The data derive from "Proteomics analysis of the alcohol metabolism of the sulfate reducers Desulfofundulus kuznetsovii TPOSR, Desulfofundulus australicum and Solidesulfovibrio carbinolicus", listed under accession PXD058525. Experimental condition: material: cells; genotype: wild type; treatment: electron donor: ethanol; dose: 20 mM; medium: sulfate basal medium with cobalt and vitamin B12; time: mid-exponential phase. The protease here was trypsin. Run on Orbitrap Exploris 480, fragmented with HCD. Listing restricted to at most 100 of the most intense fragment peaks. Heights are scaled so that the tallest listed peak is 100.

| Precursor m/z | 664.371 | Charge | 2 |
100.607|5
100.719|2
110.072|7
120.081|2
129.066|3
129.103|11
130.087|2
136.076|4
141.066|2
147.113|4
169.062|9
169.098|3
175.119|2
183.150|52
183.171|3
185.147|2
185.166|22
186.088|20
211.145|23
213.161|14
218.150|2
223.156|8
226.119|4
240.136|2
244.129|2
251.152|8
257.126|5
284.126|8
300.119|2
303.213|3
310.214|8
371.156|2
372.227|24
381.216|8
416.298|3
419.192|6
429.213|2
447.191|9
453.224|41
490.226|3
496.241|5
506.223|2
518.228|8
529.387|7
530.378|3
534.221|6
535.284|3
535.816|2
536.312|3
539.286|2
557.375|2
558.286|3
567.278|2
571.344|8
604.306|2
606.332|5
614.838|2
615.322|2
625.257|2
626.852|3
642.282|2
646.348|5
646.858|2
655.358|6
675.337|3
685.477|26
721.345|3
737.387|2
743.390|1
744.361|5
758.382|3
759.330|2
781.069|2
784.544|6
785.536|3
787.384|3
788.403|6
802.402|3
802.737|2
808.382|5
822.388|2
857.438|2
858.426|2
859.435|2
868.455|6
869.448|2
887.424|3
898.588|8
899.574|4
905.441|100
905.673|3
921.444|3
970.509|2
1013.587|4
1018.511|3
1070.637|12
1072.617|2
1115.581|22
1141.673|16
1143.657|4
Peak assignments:
147.113 → y1 +K
372.227 → y3 +PQ
535.284 → y4 +Y
606.332 → y5 +A
721.345 → y6 +D
808.382 → y7 +S
905.441 → y8 +P
453.224 → y8^2+
1018.511 → y9 +I
1115.581 → y10 +P
558.286 → y10^2+
614.838 → y11^2+ +L
213.161 → b2 +VL
310.214 → b3 +P
129.103 → y1-H2O
130.087 → y1-NH3
887.424 → y8-H2O
185.166 → a2
655.358 → parent-H2O^2+
300.119 → PSD internal
371.156 → PSDA internal
447.191 → DAYP internal
534.221 → PSDAY internal
136.076 → imm(Y)
Call: VLPIPSDAYPQK
Certainty: high, 99%
Modifications: none | Explained intensity: 43% | Bond coverage: 10 of 11 | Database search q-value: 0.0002 | Observed mass: 1326.727 Da